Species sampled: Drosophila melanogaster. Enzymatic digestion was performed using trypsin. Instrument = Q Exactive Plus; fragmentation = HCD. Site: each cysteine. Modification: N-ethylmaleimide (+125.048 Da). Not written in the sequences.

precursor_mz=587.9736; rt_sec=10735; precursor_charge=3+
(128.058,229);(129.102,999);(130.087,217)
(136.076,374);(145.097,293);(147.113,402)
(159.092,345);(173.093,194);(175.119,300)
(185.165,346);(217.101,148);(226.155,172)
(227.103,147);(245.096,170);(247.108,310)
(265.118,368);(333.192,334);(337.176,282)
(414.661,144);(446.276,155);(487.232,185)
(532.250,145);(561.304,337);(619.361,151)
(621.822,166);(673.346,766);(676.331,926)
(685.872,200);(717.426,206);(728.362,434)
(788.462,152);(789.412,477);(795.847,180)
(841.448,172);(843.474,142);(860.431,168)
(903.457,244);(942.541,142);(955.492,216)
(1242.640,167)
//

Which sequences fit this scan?
EYVKPELNIDDLWK 0.99

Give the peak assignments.
147.113  y1
333.192  y2
446.276  y3
561.304  y4
676.331  y5
789.412  y6
903.457  y7
1242.640  y10
621.822  y10++
685.872  y11++
129.102  y1-H2O
130.087  y1-NH3
728.362  b6-H2O
841.448  b7-H2O
955.492  b8-H2O
265.118  a2
226.155  int KP
227.103  int PE
136.076  immonium Y
159.092  immonium W

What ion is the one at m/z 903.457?
The ion y7 gives the peak at m/z 903.457; it corresponds to the last 7 residues (NIDDLWK), charge 1+.

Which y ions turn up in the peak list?
y1, y2, y3, y4, y5, y6, y7, y10 and y11.

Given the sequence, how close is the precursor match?
Calculated m/z: 587.9734; error: +0.3 ppm.